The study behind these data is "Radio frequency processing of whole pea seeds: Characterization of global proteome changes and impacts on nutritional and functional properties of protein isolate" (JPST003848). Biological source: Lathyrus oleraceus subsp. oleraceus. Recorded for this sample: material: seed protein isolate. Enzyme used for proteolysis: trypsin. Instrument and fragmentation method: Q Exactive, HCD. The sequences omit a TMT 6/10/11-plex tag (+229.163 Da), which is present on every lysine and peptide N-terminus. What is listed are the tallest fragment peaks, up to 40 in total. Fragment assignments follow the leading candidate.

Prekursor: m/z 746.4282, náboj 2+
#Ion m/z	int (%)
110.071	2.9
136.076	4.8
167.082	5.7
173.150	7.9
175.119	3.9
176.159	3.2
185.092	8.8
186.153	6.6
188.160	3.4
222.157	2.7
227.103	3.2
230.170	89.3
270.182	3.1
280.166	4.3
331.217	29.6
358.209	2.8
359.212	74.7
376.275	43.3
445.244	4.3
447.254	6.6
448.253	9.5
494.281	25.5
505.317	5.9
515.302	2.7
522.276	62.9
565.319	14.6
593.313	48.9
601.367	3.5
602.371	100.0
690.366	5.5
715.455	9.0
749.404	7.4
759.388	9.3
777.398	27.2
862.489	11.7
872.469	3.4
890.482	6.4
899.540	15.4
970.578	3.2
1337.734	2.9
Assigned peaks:
mz,ion
376.275,y1
505.317,y2
602.371,y3
715.455,y4
899.540,y6
970.578,y7
359.212,b1
522.276,b2
593.313,b3
690.366,b4
777.398,b5
890.482,b6
759.388,b5-H2O
872.469,b6-H2O
331.217,a1
494.281,a2
565.319,a3
749.404,a5
862.489,a6
167.082,internal PS-H2O
185.092,internal PS
227.103,internal PE
136.076,Imm-Y
230.170,cleaved tag
Candidate: EYAPSIPEK
Match probability: 99%
Could also be: none close
Modifications: only the fixed ones
Chemical formula: C63[13C]8H112N12[15N]2O20
Calculated mass: 1490.8386 Da
Error: +2.1 ppm
Bond coverage: 8 of 8
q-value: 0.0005
Source protein: Malate dehydrogenase (KIW84_063608, A0A9D5A7Y5)
Organism: Pisum sativum
Stretches of unproven order: none